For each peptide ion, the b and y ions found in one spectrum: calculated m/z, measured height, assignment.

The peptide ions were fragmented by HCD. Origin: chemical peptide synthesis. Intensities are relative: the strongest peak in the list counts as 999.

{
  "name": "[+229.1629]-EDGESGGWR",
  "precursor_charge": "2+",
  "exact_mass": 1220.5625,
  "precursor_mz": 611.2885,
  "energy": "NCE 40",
  "mz": [175.119, 748.337, 474.240, 861.379, 562.273, 660.304, 359.213, 804.357, 863.364, 475.241, 747.336, 531.261, 1047.458, 361.198, 418.220, 691.316],
  "intensity": [999, 829, 569, 529, 480, 350, 290, 210, 200, 160, 150, 130, 130, 60, 60, 20],
  "ion": ["y1", "y7", "b2", "b7", "y5", "b4", "b1", "b6", "y8", "y4", "b5", "b3", "b8", "y2", "y3", "y6"]
}

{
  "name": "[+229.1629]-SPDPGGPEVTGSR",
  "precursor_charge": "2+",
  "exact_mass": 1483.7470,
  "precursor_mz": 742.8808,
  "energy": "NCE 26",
  "mz": [529.282, 956.480, 317.202, 1168.559, 519.289, 966.473, 175.119, 478.743, 584.783, 740.378, 1065.541, 683.356, 745.384, 1166.589],
  "intensity": [999, 949, 200, 130, 40, 30, 20, 20, 20, 20, 20, 10, 10, 10],
  "ion": ["b3", "y10", "b1", "y12", "y5", "b8", "y1", "y10(2+)", "y12(2+)", "b6", "b9", "b5", "y7", "b10"]
}

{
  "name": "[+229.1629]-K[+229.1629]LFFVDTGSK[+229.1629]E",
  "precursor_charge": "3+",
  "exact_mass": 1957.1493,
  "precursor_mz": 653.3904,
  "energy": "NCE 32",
  "mz": [604.876, 497.828, 424.294, 750.419, 547.362, 865.446, 649.372, 350.760, 655.400, 964.515, 294.218, 592.350, 683.910, 1111.583, 505.318, 587.428, 727.426, 847.581, 994.649, 1208.744, 700.512, 1258.652, 375.713, 1093.717, 1371.736, 148.060],
  "intensity": [999, 649, 599, 450, 420, 390, 350, 240, 190, 160, 130, 120, 110, 100, 90, 60, 40, 40, 40, 40, 30, 30, 20, 20, 20, 10],
  "ion": ["b6(2+)", "b4(2+)", "b3(2+)", "y5", "b5(2+)", "y6", "y4", "b2(2+)", "b7(2+)", "y7", "b1(2+)", "y3", "b8(2+)", "y8", "y2", "b1", "b9(2+)", "b3", "b4", "b6", "b2", "y9", "y5(2+)", "b5", "y10", "y1"]
}

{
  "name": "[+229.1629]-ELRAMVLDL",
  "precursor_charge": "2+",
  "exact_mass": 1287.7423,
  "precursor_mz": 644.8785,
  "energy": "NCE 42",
  "mz": [579.331, 415.741, 359.213, 465.276, 521.818, 930.544, 247.129, 472.297, 929.544, 132.102, 350.221, 817.460, 830.476, 465.776, 628.398, 360.213, 699.435],
  "intensity": [999, 599, 357, 357, 342, 314, 285, 228, 214, 200, 185, 171, 171, 128, 57, 43, 43],
  "ion": ["b8(2+)", "b5(2+)", "b1", "b6(2+)", "b7(2+)", "y8", "y2", "b2", "b6", "y1", "b4(2+)", "y7", "b5", "y8(2+)", "b3", "y3", "b4"]
}

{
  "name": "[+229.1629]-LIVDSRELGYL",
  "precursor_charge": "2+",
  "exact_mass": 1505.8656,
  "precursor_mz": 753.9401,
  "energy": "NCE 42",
  "mz": [837.446, 343.254, 670.434, 456.338, 555.407, 1164.626, 1051.542, 295.165, 457.287, 757.466, 952.473, 521.808, 132.102, 750.414, 578.350, 606.861, 352.187, 688.393, 1212.715],
  "intensity": [999, 719, 649, 450, 230, 140, 130, 100, 90, 70, 70, 50, 40, 40, 30, 30, 20, 10, 10],
  "ion": ["y7", "b1", "b4", "b2", "b3", "y10", "y9", "y2", "b6(2+)", "b5", "y8", "b7(2+)", "y1", "y6", "b8(2+)", "b9(2+)", "y3", "b10(2+)", "b9"]
}

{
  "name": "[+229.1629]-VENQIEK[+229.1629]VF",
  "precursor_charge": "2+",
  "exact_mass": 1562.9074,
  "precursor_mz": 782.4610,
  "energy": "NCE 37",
  "mz": [650.387, 700.383, 942.509, 699.922, 458.281, 622.413, 813.467, 329.239, 751.455, 1235.683, 864.539, 1106.641, 572.324, 992.598, 166.086],
  "intensity": [999, 829, 689, 649, 519, 509, 509, 500, 490, 450, 330, 270, 240, 190, 90],
  "ion": ["b7(2+)", "b4", "b6", "b8(2+)", "b2", "y3", "b5", "b1", "y4", "y8", "y5", "y7", "b3", "y6", "y1"]
}

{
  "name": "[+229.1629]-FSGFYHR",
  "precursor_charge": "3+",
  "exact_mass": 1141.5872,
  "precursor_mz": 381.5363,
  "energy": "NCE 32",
  "mz": [475.241, 175.119, 312.178, 521.292, 464.271, 238.124, 156.593, 679.331, 668.361, 622.310, 311.658, 340.169],
  "intensity": [999, 899, 749, 460, 210, 160, 150, 150, 140, 80, 50, 40],
  "ion": ["y3", "y1", "y2", "b3", "b2", "y3(2+)", "y2(2+)", "y5", "b4", "y4", "y4(2+)", "y5(2+)"]
}

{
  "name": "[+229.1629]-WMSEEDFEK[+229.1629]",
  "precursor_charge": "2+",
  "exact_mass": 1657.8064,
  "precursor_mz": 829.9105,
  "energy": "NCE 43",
  "mz": [416.250, 376.276, 652.387, 547.290, 1007.434, 505.318, 763.365, 634.322, 767.414, 892.407, 896.456, 1112.531, 1154.503, 1025.499, 1243.571, 1283.545],
  "intensity": [999, 739, 420, 360, 320, 250, 210, 180, 120, 110, 80, 50, 40, 30, 30, 30],
  "ion": ["b1", "y1", "y3", "b2", "b6", "y2", "b4", "b3", "y4", "b5", "y5", "y7", "b7", "y6", "y8", "b8"]
}

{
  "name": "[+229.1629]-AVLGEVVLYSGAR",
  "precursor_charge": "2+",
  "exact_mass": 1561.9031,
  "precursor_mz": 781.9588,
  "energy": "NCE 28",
  "mz": [301.207, 400.276, 1163.642, 1050.558, 798.492, 897.561, 513.360, 1262.710, 699.424, 175.119, 1010.645, 864.494, 765.425, 553.273, 570.381, 666.357, 390.210, 993.536, 1388.799, 1173.708, 303.178, 1260.740, 1317.762, 246.156],
  "intensity": [999, 979, 869, 789, 619, 609, 599, 579, 559, 430, 340, 300, 180, 140, 140, 140, 130, 130, 130, 110, 70, 50, 50, 20],
  "ion": ["b1", "b2", "y11", "y10", "b6", "b7", "b3", "y12", "b5", "y1", "b8", "y8", "y7", "y5", "b4", "y6", "y4", "y9", "b12", "b9", "y3", "b10", "b11", "y2"]
}

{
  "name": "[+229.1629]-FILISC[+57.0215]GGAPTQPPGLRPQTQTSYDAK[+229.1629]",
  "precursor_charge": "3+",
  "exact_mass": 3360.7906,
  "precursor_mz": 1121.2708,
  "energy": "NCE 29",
  "mz": [447.313, 1323.661, 490.323, 603.407, 716.491, 944.510, 1107.589, 1148.634, 376.276, 377.239, 1380.203, 1458.250],
  "intensity": [999, 999, 666, 666, 666, 666, 666, 666, 333, 333, 333, 333],
  "ion": ["y2", "y23(2+)", "b2", "b3", "b4", "y15(2+)", "y18(2+)", "b9", "y1", "b1", "y24(2+)", "b25(2+)"]
}

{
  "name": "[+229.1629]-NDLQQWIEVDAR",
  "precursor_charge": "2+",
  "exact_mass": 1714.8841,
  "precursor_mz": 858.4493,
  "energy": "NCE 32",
  "mz": [246.156, 459.240, 1470.743, 828.441, 1257.659, 700.383, 1014.521, 175.119, 460.251, 572.324, 1127.605, 1256.647, 344.213, 888.457, 1016.516, 1144.575, 361.183, 589.294, 702.378, 1355.716, 1372.686, 1541.780],
  "intensity": [999, 320, 230, 220, 170, 140, 130, 120, 110, 100, 90, 90, 70, 60, 50, 50, 40, 40, 40, 40, 40, 30],
  "ion": ["y2", "b2", "b10", "b5", "y10", "b4", "b6", "y1", "y4", "b3", "b7", "b8", "b1", "y7", "y8", "y9", "y3", "y5", "y6", "b9", "y11", "b11"]
}

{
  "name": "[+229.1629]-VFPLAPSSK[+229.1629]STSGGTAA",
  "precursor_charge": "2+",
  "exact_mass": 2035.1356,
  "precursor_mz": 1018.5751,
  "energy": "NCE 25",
  "mz": [476.307, 329.239, 757.481, 974.051, 1279.669, 854.459, 938.533, 1560.843, 686.444, 780.925, 830.987, 787.471, 693.431, 888.009, 1350.706, 859.498, 1707.911, 736.948, 573.360, 640.338, 675.857, 1008.552, 1095.584, 651.294, 1028.598, 1463.790],
  "intensity": [999, 599, 559, 380, 340, 270, 240, 210, 200, 180, 130, 110, 90, 90, 90, 80, 70, 50, 40, 40, 20, 20, 20, 10, 10, 10],
  "ion": ["b2", "b1", "b5", "b16(2+)", "y12", "y16(2+)", "b15(2+)", "y15", "b4", "y15(2+)", "b12(2+)", "b11(2+)", "b9(2+)", "b14(2+)", "y13", "b13(2+)", "y16", "b10(2+)", "b3", "y12(2+)", "y13(2+)", "y9", "y10", "y8", "b8", "y14"]
}

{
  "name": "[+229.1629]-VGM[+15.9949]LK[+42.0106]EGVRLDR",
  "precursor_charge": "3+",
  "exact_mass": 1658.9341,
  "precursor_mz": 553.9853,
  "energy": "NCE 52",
  "mz": [175.119, 386.260, 329.239, 358.214, 403.230, 290.146, 533.295, 559.331, 507.788, 280.169, 329.703, 564.330, 422.735],
  "intensity": [999, 500, 230, 170, 170, 100, 50, 50, 30, 20, 20, 20, 10],
  "ion": ["y1", "b2", "b1", "y6(2+)", "y3", "y2", "b3", "y4", "y8(2+)", "y4(2+)", "y5(2+)", "y9(2+)", "y7(2+)"]
}